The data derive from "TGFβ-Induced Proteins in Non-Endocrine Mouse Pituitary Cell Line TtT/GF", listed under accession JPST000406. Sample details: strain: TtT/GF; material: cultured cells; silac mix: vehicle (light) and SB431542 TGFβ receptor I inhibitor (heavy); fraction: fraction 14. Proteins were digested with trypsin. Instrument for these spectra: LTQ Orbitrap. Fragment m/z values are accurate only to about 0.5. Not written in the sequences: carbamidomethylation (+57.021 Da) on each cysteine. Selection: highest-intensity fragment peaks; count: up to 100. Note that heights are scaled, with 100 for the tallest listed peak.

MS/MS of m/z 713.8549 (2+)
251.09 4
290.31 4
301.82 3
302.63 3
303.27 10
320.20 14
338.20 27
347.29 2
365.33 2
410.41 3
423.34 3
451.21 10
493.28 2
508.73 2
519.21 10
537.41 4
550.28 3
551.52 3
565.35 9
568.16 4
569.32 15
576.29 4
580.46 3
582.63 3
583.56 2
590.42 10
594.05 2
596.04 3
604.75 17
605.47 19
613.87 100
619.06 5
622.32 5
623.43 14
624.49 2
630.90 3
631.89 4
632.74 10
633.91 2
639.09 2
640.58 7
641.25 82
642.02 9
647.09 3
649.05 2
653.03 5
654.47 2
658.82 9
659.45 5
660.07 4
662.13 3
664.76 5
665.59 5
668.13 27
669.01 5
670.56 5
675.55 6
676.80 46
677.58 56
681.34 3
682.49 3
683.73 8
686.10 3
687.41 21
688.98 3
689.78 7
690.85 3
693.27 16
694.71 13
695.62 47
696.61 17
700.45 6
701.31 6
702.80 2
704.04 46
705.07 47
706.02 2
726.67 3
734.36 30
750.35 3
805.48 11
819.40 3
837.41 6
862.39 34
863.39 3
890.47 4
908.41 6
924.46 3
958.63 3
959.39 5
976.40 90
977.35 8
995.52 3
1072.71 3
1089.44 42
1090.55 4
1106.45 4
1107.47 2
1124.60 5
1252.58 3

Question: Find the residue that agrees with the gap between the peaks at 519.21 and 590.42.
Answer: A gap of 71.21 fits alanine (A), residue mass 71.04.

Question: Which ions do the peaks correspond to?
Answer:
y12^2+	613.87
y10	976.40
precursor-H2O^2+	705.07
y11	1089.44
y9	862.39
y7	734.36
b3	338.20
y12-H2O^2+	604.75
b7	693.27
b3-H2O	320.20
y8	805.48
y4	519.21
b4	451.21
y2	303.27
y5	590.42
b5	565.35
y10 isotope	977.35
b10	908.41
b9	837.41
y10-NH3	959.39
b12	1124.60
b6	622.32
y11 isotope	1090.55
b12-H2O	1106.45
b10-H2O	890.47
b8	750.35
b13	1252.58
y9 isotope	863.39
b11	995.52
b9-H2O	819.40

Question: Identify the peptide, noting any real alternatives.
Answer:
#1 SLHINGAGSASEQR (99%)

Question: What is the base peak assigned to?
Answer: The ion at m/z 613.87 is y12^2+, corresponding to the last 12 residues (HINGAGSASEQR), charge 2+.

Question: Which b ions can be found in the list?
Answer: b3, b4, b5, b6, b7, b8, b9, b10, b11, b12 and b13.

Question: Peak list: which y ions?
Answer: y2, y4, y5, y7, y8, y9, y10, y11 and y12.

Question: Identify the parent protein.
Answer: Serine/threonine-protein kinase 10 (Stk10, O55098), residues 823 to 836.